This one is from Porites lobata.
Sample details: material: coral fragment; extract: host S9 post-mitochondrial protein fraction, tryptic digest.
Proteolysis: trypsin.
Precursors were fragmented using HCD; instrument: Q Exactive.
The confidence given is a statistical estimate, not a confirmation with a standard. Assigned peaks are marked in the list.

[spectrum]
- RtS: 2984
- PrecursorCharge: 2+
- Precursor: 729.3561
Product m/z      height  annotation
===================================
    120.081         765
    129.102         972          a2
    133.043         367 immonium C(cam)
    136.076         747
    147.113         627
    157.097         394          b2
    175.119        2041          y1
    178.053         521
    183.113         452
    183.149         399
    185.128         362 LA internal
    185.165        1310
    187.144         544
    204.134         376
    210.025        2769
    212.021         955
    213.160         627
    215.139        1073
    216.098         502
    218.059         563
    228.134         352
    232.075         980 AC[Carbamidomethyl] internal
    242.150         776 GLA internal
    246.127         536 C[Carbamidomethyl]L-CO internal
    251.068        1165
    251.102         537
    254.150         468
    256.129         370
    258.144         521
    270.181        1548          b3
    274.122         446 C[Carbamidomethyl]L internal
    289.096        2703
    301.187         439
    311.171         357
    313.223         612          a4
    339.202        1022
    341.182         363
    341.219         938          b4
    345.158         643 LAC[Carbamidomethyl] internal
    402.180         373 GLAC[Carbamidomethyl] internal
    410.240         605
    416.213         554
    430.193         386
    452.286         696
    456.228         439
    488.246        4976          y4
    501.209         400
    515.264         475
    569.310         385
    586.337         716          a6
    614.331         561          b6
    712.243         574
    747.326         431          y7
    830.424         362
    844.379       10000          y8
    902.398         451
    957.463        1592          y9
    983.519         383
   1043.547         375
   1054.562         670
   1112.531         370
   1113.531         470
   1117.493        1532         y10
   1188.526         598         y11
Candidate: VGLAC[Carbamidomethyl]LPSGDPTDR
Probability: 99%
Other possibilities: none
PTMs: carbamidomethylation on C5
Molecular formula: C60H100N18O22S
Monoisotopic mass: 1456.6980 Da
Cleavages seen: 8 of 13
Protein match: Uncharacterized protein (PLOB_00016827, A0ABN8NFX5)
Protein's organism: Porites lobata
Observed mass: 1456.698 Da
Order not shown by the fragments: V1-G2, S8-D10, P11-D13